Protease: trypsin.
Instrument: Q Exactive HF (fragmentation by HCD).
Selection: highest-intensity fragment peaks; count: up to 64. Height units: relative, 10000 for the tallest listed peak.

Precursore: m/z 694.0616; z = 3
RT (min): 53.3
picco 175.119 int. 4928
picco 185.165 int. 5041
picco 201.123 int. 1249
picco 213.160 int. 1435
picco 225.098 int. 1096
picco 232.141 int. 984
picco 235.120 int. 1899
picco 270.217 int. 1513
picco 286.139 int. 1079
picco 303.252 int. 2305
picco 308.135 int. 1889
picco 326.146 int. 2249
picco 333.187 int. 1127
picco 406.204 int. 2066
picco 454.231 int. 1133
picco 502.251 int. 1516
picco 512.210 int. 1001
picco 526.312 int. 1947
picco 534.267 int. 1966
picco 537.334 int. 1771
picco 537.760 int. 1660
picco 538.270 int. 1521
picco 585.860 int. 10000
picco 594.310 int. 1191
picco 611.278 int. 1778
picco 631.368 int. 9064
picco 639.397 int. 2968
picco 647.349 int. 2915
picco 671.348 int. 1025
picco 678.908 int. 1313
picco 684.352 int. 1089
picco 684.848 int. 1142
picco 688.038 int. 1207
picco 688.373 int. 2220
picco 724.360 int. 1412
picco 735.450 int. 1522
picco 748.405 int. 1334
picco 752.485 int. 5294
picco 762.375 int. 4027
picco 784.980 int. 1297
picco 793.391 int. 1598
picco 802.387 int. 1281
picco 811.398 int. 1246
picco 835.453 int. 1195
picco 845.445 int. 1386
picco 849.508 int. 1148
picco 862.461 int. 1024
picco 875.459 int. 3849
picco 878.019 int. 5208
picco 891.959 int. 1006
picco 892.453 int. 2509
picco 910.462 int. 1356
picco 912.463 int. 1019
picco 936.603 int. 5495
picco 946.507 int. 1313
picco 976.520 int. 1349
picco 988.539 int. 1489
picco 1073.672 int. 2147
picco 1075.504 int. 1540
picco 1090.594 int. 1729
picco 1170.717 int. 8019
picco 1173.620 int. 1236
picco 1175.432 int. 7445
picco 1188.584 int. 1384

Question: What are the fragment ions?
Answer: 175.12 y1 +R, 526.31 y4 +THL, 639.40 y5 +I, 752.49 y6 +I, 936.60 y7 +K(prop), 1073.67 y8 +H, 537.33 y8^2+, 1170.72 y9 +P, 585.86 y9^2+, 678.91 y11^2+ +SV, 735.45 y12^2+ +I, 784.98 y13^2+ +V, 849.51 y14^2+ +E, 878.02 y15^2+ +G, 631.37 y16^3+ +H, 326.15 b3 +TSH, 512.21 b5 +GE, 611.28 b6 +V, 724.36 b7 +I, 811.40 b8 +S, 406.20 b8^2+, 910.46 b9 +V, 308.14 b3-H2O, 793.39 b8-H2O, 892.45 b9-H2O, 185.17 internal VI-CO, 201.12 internal IS, 213.16 internal VI, 225.10 internal SH, 235.12 internal PH, 286.14 internal GEV

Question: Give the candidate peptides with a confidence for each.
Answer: TSHGEVISVPHK(prop)IITHLR (strong)